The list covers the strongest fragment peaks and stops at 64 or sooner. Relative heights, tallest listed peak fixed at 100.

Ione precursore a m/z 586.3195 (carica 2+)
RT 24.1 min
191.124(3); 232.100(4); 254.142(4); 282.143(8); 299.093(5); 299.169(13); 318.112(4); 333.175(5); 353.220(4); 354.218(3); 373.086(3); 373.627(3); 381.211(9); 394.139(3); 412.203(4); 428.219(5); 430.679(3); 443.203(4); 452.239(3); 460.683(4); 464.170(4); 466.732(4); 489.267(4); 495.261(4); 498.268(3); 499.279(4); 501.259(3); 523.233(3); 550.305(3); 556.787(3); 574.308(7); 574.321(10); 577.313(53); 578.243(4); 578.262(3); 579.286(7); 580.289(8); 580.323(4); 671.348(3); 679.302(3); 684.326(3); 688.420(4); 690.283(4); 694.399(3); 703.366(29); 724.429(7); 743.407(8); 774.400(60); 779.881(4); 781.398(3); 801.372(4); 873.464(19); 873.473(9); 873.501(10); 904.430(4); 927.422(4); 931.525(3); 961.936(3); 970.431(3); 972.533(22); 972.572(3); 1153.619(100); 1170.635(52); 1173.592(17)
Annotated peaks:
333.175 → y3
574.321 → y5
703.366 → y6
774.400 → y7
873.464 → y8
972.533 → y9
299.169 → b3
282.143 → b3-17
381.211 → b4-17
577.313 → precursor-18^2
Sequences that fit: {"QAVVAELQGEK": "very high"}
Chemical formula: C50H86N14O18
Theoretical neutral mass: 1170.6245 Da
Precursor error: -0.0 ppm
Backbone bonds with an ion: 6 of 10
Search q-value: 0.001
Organism: Caulobacter vibrioides
Measured neutral mass: 1170.624 Da

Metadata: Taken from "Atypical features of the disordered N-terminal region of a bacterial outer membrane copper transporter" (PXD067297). Sample from Caulobacter vibrioides NA1000. Experimental condition: strain: NA1000; medium: PYE. The digestion used trypsin. The mass spectrometer used for acquisition was timsTOF Pro.